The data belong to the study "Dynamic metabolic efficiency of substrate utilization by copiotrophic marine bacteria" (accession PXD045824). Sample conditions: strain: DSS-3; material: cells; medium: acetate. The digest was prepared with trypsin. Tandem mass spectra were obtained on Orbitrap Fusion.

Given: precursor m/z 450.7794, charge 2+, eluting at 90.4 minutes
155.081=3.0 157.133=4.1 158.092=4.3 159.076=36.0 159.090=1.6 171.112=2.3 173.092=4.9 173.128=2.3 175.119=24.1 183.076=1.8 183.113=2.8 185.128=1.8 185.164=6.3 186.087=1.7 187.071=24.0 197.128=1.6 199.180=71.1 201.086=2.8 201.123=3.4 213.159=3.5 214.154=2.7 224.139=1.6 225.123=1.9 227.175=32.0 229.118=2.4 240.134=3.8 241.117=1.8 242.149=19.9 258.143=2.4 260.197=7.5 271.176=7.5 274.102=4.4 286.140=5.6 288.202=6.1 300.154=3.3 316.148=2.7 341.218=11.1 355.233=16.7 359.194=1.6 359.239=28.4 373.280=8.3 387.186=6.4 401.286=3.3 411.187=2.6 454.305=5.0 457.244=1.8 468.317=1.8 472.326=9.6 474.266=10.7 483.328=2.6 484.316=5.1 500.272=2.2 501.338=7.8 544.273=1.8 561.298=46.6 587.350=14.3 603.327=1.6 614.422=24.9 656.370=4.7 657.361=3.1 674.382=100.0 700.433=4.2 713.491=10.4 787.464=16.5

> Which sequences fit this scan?
LLLSDALR 0.99

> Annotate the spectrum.
int. AL-CO = 157.133, y1-NH3 = 158.092, int. LS-CO = 173.128, y1 = 175.119, int. LS-H2O = 183.113, int. AL = 185.128, a2 = 199.180, int. LS = 201.123, b2 = 227.175, y2-NH3 = 271.176, int. SDA = 274.102, y2 = 288.202, int. DAL = 300.154, int. LSD = 316.148, y3 = 359.239, int. LSDA = 387.186, y4-NH3 = 457.244, y4 = 474.266, y5-NH3 = 544.273, y5 = 561.298, y6-H2O = 656.370, y6-NH3 = 657.361, y6 = 674.382, y7 = 787.464
Probably co-isolated: DAVLQLIK, 2+, precursor 450.28. Ions: b2 = 187.071, y2 = 260.197, b3 = 286.140, y3 = 373.280, y4 = 501.338, y5 = 614.422, y6 = 713.491